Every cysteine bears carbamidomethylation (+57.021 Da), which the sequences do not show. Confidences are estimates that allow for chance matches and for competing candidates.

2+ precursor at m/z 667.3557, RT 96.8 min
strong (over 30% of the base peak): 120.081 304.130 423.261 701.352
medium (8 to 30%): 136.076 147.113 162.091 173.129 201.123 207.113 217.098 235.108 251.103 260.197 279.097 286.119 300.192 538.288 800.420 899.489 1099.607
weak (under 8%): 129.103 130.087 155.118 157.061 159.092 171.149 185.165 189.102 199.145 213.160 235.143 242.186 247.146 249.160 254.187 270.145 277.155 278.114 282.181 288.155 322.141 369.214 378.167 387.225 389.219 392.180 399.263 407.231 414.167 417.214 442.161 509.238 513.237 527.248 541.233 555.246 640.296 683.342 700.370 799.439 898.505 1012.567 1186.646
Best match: FSSIVVYN[Deamidated]YIK
Chance of being right: 99%
Mods: deamidation on N8
Calculated monoisotopic mass: 1332.6966 Da
Error: +0.2 ppm
Intensity explained: 83%
Measured neutral mass: 1332.697 Da
Order taken from the database: none
Peak annotations:
120.08	imm. F
129.10	y1-18
130.09	y1-17
136.08	imm. Y
147.11	y1
171.15	internal VV-28
173.13	internal SI-28
185.17	internal IV-28
199.15	internal VV
201.12	internal SI
207.11	a2
213.16	internal IV
217.10	b2-18
235.11	b2
242.19	y2-18
249.16	internal YI-28
251.10	internal YN[Deamidated]-28
260.20	y2
270.15	internal SSI-18
277.16	internal YI
279.10	internal YN[Deamidated]
282.18	internal SIV-18
288.16	internal SSI
300.19	internal SIV
304.13	b3-18
322.14	b3
378.17	internal VYN[Deamidated]
387.23	internal SSIV
392.18	internal N[Deamidated]YI
399.26	internal SIVV
417.21	b4-18
423.26	y3
442.16	internal YN[Deamidated]Y
538.29	y4
541.23	internal VYN[Deamidated]Y
555.25	internal YN[Deamidated]YI
701.35	y5
800.42	y6
899.49	y7
1012.57	y8
1099.61	y9
1186.65	y10

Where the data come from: Sample details: organism: Clostridium kluyveri-dominated enrichment culture; material: cell pellet; medium: mineral medium. Proteolysis: trypsin. Instrument: Q Exactive, HCD.